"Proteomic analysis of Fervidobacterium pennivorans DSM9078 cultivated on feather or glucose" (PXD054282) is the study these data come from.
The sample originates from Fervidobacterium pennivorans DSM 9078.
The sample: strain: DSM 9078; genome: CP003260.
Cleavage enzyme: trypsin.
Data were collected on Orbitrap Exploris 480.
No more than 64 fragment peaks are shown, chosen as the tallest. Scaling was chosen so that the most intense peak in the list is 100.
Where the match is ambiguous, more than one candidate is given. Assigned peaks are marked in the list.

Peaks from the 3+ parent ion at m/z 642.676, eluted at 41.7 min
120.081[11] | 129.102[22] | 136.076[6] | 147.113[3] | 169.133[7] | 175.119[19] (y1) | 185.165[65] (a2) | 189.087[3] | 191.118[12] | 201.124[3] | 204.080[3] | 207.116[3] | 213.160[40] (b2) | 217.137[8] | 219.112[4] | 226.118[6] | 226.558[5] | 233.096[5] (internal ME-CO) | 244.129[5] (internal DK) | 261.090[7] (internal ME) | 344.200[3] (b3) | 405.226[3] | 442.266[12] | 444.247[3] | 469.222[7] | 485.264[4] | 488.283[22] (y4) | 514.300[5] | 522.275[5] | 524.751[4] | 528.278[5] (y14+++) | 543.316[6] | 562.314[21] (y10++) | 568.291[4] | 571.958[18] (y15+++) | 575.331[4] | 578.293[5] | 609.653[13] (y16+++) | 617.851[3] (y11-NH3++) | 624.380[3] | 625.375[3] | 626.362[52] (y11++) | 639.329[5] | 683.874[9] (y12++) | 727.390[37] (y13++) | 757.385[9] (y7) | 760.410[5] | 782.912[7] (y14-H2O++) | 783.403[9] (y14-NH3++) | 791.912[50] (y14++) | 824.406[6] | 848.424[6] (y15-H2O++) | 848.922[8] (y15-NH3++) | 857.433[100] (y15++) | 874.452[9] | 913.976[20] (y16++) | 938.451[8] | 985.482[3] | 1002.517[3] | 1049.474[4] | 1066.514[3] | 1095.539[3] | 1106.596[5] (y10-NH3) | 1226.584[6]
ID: VLMESDKPLRPGDIAER - 0.99
Mods: none
Backbone bonds with an ion: 10 of 16
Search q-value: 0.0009
Observed mass: 1925.006 Da
Residues the ladder does not order: P8-R10, P11-D13, I14-E16
Probably mixed in: AFQNGQAVFM(+15.99)R [z=2] - b2 219.112, y3 469.222, y4 568.291, y5 639.329, y7 824.406, y8 938.451, y9 1066.514